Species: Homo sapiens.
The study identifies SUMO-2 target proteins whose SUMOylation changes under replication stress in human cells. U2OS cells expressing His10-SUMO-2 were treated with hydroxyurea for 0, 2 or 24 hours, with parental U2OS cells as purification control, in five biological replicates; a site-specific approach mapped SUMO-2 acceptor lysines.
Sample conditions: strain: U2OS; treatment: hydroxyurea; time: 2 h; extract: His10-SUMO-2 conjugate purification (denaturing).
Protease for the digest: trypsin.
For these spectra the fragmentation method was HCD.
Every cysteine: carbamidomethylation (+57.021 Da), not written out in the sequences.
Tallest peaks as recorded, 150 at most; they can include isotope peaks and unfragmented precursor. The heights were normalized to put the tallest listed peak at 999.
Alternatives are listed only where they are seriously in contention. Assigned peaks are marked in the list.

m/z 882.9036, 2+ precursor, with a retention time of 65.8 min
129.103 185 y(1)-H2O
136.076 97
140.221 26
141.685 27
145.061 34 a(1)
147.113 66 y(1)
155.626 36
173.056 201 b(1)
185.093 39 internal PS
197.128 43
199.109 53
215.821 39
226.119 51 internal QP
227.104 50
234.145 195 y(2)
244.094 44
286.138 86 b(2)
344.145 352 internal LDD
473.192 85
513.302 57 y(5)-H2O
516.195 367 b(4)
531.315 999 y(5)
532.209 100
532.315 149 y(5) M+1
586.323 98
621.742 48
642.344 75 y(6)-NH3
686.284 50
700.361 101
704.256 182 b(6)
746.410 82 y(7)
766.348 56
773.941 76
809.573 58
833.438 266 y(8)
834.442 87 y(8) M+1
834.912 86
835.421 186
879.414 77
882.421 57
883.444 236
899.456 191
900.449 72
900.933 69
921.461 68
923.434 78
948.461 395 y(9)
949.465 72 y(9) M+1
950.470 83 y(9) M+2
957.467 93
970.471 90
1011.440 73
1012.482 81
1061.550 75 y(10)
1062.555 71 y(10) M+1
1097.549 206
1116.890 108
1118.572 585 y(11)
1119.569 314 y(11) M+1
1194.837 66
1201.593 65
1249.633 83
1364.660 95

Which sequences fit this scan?
[+43.0058]-ELDDMGLDSSQPSLSK
Posterior probability: 99%

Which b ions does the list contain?
b1, b2, b4 and b6.